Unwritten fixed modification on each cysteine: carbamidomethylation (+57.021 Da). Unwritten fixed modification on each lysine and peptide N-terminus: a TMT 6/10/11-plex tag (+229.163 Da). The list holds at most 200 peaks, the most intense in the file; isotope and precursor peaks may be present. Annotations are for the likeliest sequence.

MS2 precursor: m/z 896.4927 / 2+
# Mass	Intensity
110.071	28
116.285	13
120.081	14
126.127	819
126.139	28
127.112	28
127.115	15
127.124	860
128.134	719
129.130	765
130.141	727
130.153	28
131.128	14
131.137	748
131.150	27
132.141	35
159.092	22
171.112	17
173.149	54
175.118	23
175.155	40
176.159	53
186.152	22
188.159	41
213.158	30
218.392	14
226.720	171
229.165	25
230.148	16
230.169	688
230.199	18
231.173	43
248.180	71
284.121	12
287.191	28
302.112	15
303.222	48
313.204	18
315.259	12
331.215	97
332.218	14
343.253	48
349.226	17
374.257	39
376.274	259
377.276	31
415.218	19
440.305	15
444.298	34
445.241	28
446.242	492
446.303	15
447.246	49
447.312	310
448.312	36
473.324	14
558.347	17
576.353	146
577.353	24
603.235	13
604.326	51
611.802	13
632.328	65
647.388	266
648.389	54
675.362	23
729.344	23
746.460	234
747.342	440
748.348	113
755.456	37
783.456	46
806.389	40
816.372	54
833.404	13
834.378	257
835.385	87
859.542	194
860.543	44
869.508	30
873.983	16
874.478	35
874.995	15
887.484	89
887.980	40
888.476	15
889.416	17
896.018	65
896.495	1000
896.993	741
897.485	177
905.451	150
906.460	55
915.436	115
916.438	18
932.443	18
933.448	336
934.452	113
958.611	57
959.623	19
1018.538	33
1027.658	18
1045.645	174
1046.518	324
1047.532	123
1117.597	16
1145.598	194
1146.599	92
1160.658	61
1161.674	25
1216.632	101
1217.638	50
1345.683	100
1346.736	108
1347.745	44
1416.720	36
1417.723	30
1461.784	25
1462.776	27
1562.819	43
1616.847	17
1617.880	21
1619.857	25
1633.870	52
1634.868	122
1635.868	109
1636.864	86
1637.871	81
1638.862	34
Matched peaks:
- y1, 376.27
- y2, 447.31
- y3, 576.35
- y4, 647.39
- y5, 746.46
- y6, 859.54
- y7, 958.61
- y8, 1045.65
- y9, 1160.66
- y10, 1346.74
- y11, 1461.78
- b1, 331.22
- b2, 446.24
- b3, 632.33
- b4, 747.34
- b5, 834.38
- b6, 933.45
- b7, 1046.52
- b8, 1145.60
- b9, 1216.63
- b10, 1345.68
- b11, 1416.72
- y3-H2O, 558.35
- b4-H2O, 729.34
- b5-H2O, 816.37
- b6-H2O, 915.44
- a1, 303.22
- a3, 604.33
- a5, 806.39
- a6, 905.45
- a7, 1018.54
- a8, 1117.60
- prec-H2O^2+, 887.48
- prec^2+, 896.50
- internal-VA, 171.11
- internal-VI, 213.16
- internal-DW, 302.11
- internal-DSVI, 415.22
- immonium W, 159.09
- tag ion, 230.17
- reporter, 126.13
- reporter, 127.12
- reporter, 128.13
- reporter, 129.13
- reporter, 130.14
- reporter, 131.14
- reporter, 131.15
- reporter isotope, 132.14
- tag ion isotope, 231.17
- b1 isotope, 332.22
- y1 isotope, 377.28
- b2 isotope, 447.25
- y2 isotope, 448.31
- y3 isotope, 577.35
- y4 isotope, 648.39
- b4 isotope, 748.35
- b5 isotope, 835.39
- y6 isotope, 860.54
- prec-H2O^2+ isotope, 887.98
- prec-H2O^2+ 2nd isotope, 888.48
- prec^2+ isotope, 896.99
- prec^2+ 2nd isotope, 897.49
- a6 isotope, 906.46
- b6-H2O isotope, 916.44
- b6 isotope, 934.45
- y7 isotope, 959.62
- b7 isotope, 1047.53
- b8 isotope, 1146.60
- y9 isotope, 1161.67
- b9 isotope, 1217.64
- y10 isotope, 1347.75
- b11 isotope, 1417.72
- y11 isotope, 1462.78
Top candidate: TDWDSVIVAEAK, 99%
Mods: only the fixed ones; Formula: C75[13C]8H132N16[15N]2O25; Monoisotopic mass: 1790.9820 Da; Precursor error: -6.2 ppm; Share of listed intensity explained: 87%; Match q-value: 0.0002; Measured neutral mass: 1790.971 Da; Residues the ladder does not order: none

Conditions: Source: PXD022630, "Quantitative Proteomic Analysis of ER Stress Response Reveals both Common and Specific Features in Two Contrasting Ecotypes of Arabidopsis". Sample from Arabidopsis thaliana. Experimental condition: material: whole seedlings. Proteins were digested with trypsin. Instrument: Q Exactive; fragmentation: HCD.